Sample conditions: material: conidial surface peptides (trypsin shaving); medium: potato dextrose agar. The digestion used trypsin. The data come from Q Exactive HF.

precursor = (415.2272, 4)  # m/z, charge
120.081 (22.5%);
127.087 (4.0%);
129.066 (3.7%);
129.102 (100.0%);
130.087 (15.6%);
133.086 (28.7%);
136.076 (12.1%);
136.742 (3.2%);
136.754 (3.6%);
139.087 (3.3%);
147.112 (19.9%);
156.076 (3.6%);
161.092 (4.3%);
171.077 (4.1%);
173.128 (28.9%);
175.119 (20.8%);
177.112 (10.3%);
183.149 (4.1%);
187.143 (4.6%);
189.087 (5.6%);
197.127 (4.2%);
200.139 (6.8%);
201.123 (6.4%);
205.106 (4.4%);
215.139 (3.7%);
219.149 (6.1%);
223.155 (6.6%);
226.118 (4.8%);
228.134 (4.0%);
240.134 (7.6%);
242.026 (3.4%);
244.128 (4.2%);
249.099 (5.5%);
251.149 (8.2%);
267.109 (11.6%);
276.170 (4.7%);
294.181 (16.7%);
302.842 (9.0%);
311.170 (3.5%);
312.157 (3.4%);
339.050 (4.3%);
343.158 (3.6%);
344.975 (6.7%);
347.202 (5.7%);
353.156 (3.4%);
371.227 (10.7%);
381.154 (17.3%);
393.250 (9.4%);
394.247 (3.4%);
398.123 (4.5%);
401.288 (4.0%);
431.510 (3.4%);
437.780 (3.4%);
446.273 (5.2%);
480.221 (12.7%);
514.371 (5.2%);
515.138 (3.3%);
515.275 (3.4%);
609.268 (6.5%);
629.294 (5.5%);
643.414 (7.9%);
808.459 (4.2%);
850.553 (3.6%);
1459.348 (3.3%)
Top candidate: (ac)-SHNVEKITDAKVFK
P(correct): 0.99
Mass error: -2.3 ppm | Matched intensity: 47% | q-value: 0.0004 | Measured neutral mass: 1656.880 Da
Ions assigned:
129.102	y1-H2O
120.081	imm F
147.112	y1
381.154	b3
294.181	y2
130.087	y1-NH3
480.221	b4
267.109	b2
371.227	internal EKI
393.250	y3
609.268	b5
249.099	b2-H2O
276.170	y2-H2O
197.127	y3^2+
808.459	y7
353.156	a3